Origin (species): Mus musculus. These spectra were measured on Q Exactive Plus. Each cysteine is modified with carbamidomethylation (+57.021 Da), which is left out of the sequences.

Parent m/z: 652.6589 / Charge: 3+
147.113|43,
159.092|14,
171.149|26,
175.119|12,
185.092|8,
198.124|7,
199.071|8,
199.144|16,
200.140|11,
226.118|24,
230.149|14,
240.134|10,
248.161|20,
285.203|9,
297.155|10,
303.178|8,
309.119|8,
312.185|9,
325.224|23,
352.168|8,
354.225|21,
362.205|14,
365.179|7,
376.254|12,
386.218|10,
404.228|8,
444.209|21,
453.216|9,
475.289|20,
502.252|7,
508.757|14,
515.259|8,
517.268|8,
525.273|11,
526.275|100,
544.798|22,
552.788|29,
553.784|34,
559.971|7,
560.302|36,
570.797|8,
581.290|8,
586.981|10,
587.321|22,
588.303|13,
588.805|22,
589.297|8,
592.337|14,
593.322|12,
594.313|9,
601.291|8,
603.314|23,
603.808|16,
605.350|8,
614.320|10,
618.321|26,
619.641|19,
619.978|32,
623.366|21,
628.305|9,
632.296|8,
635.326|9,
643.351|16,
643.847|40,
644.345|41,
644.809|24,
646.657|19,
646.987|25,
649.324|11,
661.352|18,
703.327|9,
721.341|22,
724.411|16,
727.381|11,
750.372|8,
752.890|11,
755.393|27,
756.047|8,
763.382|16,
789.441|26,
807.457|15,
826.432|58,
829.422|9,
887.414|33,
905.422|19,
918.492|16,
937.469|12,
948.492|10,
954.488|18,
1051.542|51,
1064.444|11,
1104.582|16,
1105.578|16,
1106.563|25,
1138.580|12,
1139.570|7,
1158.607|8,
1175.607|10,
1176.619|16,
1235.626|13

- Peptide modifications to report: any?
  Yes. On the peptide: phosphorylation on S3.

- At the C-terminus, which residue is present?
  Lysine, symbol K.

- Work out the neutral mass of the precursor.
  1954.955 Da, which is the difference m/z − 1.00728 multiplied by 3.

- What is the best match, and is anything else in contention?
  1. RKS[Phospho]PTAPSPQAYSETKK - secure

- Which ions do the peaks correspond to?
  y1 at 147.113, int PS at 185.092, int PQ-CO at 198.124, int PQ at 226.118, int TK at 230.149, b2 at 285.203, int PQA at 297.155, b6-H3PO4++ at 312.185, b6-H2O++ at 352.168, b3-H3PO4 at 354.225, y3 at 376.254, b8-H3PO4++ at 404.228, b8-H2O++ at 444.209, b8++ at 453.216, y14+++ at 502.252, y9-H2O++ at 517.268, y9++ at 526.275, y5 at 592.337, b11++ at 601.291, y11++ at 618.321, b6-H3PO4 at 623.366, b5-H2O at 632.296, prec-H2O+++ at 646.657, prec-NH3+++ at 646.987, b6-H2O at 703.327, b6 at 721.341, y14++ at 752.890, y6 at 755.393, b8-H3PO4 at 807.457, y7 at 826.432, b8-H2O at 887.414, b8 at 905.422, y8-NH3 at 937.469, y8 at 954.488, y9 at 1051.542, y10 at 1138.580, y10 iso1 at 1139.570, y11 at 1235.626